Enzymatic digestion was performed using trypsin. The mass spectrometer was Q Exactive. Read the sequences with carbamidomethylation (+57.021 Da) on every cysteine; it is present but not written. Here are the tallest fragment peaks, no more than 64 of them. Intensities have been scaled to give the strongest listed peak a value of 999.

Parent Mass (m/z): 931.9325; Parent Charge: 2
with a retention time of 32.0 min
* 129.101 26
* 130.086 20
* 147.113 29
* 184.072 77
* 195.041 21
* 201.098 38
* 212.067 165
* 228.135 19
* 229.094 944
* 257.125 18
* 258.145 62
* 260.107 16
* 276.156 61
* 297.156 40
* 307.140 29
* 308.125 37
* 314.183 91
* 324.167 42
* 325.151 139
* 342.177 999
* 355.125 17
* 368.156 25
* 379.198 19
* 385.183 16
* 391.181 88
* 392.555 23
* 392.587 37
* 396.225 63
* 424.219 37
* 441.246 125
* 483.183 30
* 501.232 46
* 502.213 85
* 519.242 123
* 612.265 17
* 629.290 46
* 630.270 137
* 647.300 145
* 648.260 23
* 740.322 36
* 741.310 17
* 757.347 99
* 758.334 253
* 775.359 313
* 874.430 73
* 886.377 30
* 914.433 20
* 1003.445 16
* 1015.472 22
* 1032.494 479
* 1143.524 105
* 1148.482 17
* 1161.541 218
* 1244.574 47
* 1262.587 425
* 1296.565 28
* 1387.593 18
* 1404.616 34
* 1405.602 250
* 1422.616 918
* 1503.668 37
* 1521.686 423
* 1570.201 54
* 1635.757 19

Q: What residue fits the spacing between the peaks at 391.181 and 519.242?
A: The match is glutamine (Q): gap 128.061, residue mass 128.059.

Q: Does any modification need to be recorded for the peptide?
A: No.

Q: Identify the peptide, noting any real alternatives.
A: NNLVCTETGVQQQDEK, probability 99%

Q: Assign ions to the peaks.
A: [(129.101, "y1-H2O"), (130.086, "y1-NH3"), (147.113, "y1"), (201.098, "a2"), (212.067, "b2-NH3"), (228.135, "int(NL)"), (229.094, "b2"), (257.125, "int(QQ)"), (258.145, "y2-H2O"), (260.107, "int(VC)"), (276.156, "y2"), (314.183, "a3"), (324.167, "b3-H2O"), (325.151, "b3-NH3"), (342.177, "b3"), (385.183, "int(QQQ)"), (391.181, "y3"), (424.219, "b4-NH3"), (441.246, "b4"), (501.232, "y4-H2O"), (502.213, "y4-NH3"), (519.242, "y4"), (629.290, "y5-H2O"), (630.270, "y5-NH3"), (647.300, "y5"), (757.347, "y6-H2O"), (758.334, "y6-NH3"), (775.359, "y6"), (874.430, "y7"), (1015.472, "y9-NH3"), (1032.494, "y9"), (1143.524, "y10-H2O"), (1161.541, "y10"), (1244.574, "y11-H2O"), (1262.587, "y11"), (1404.616, "y12-H2O"), (1405.602, "y12-NH3"), (1422.616, "y12"), (1503.668, "y13-H2O"), (1521.686, "y13")]

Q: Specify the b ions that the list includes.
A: b2, b3 and b4.

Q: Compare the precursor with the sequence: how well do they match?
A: From the calculated m/z, 931.9311, an error of +1.5 ppm follows.

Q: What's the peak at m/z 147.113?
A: m/z 147.113 is y1: the last residue (K), charge 1+.

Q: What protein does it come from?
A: Sodium/glutamate symporter (gltS, A0A0B7GUP9, Treponema phagedenis), residues 187 to 202.